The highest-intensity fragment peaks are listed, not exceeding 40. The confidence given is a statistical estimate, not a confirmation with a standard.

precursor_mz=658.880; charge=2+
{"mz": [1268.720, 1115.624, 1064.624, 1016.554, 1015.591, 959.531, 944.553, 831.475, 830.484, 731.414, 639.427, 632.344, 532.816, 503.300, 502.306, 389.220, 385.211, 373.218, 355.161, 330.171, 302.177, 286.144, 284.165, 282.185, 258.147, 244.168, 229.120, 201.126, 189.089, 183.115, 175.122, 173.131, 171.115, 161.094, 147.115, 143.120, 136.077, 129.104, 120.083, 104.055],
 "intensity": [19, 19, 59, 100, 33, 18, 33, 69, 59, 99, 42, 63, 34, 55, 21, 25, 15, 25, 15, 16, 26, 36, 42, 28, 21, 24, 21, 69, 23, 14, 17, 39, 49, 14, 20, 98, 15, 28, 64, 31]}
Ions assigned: y7 831.475; b3-H2O 284.165; y8 944.553; y9 1015.591; y1-H2O 129.104; b3 302.177; y3 389.220; b2 189.089; y2-NH3 258.147; y4 502.306; y1 147.115; a2 161.094
Possible identities:
  TSLAIDTILNQK	favoured
  TSIAIDTIINQK	outside chance
  LSVGEVVEGTVAR at M+1	outside chance
Measured neutral mass: 1315.745 Da

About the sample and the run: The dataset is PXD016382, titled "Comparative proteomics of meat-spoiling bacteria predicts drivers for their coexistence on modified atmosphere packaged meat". Conditions of this sample: material: bacterial cells; medium: meat simulation medium; time: exponential growth phase. Protein cleavage by trypsin. Fragmentation: HCD; instrument: Q Exactive HF-X.